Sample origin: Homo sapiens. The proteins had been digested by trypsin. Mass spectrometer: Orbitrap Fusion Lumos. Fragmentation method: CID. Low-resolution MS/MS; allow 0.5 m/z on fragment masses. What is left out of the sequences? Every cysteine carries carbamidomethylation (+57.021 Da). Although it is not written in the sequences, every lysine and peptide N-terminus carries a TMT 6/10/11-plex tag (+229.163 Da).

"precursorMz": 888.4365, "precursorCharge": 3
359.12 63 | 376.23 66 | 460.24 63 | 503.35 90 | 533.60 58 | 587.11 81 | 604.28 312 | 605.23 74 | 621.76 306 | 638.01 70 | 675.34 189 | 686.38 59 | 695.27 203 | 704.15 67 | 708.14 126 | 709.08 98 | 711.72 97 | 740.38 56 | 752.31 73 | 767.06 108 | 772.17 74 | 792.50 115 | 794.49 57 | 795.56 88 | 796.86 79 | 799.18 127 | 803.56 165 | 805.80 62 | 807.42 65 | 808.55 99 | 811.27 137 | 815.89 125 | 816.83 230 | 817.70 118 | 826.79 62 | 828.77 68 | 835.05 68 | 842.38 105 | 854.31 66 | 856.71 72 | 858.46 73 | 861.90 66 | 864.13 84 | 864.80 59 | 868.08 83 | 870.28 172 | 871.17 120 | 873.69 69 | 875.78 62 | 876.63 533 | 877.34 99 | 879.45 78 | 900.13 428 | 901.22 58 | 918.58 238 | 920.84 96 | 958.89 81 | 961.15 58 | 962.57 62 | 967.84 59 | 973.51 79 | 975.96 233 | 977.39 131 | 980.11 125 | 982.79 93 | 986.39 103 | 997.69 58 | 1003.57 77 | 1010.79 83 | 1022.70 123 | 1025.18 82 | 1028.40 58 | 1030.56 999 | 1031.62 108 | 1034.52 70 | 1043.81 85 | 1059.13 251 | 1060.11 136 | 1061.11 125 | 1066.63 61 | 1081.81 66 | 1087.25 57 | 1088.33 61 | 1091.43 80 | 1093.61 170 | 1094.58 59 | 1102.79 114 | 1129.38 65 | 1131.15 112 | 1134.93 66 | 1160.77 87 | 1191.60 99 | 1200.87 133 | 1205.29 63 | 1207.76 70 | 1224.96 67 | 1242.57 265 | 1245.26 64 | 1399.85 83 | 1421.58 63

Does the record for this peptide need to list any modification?
Yes, the peptide has oxidation on M6.

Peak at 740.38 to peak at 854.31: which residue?
With a residue mass of 114.04, asparagine (N) matches the gap of 113.93.

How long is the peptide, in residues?
A total of 21 residues.

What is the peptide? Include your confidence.
- AFEYNM(ox)QIFNELDQAGSTLAR	0.99

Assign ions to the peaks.
1030.56 b15²⁺
604.28 y6
621.76 b8²⁺
1242.57 b8
1059.13 b16²⁺
918.58 y9
816.83 b11²⁺
675.34 y7
1093.61 b17-H2O²⁺
1102.79 b17²⁺
605.23 y6 13C
752.31 b10²⁺
638.01 y12²⁺
854.31 b5
1245.26 b20²⁺
1421.58 y13
359.12 y3
460.24 y4
962.57 y17²⁺
740.38 b4